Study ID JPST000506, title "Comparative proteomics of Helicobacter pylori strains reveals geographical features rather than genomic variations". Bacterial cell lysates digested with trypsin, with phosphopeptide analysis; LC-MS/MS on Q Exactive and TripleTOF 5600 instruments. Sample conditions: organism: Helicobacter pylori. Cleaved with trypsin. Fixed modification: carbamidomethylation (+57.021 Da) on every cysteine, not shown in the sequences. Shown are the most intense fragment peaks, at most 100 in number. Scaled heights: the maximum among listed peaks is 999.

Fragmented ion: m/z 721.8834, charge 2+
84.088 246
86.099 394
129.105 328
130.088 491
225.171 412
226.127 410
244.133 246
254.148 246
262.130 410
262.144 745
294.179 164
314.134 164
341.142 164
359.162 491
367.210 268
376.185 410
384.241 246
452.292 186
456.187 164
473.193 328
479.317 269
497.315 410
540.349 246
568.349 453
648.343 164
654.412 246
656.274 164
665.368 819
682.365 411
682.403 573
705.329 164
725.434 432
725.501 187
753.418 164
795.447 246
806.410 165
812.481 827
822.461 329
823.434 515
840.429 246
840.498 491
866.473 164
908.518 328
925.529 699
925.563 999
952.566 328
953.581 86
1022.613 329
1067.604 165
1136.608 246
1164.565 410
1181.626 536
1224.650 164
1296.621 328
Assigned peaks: 86.10 is Imm-L/I; 130.09 is y1-NH3; 244.13 is y2-H2O; 262.14 is y2; 359.16 is y3-NH3; 367.21 is b3-NH3; 376.19 is y3; 384.24 is b3; 473.19 is y4-NH3; 479.32 is b4-H2O; 497.32 is b4; 568.35 is b5; 654.41 is a6; 665.37 is b6-NH3; 682.40 is b6; 822.46 is b8-H2O; 823.43 is b8-NH3; 1067.60 is b10; 1181.63 is b11
Peptide candidates: {"RLNIANASLNNDK": 0.99}
Modified residues: none
Molecular formula: C59H103N21O21
Calculated monoisotopic mass: 1441.7637 Da
Precursor mass error: -8.0 ppm
Precursor neutral mass: 1441.752 Da
Stretches of unproven order: R1-N3, A7-N10, D12-K13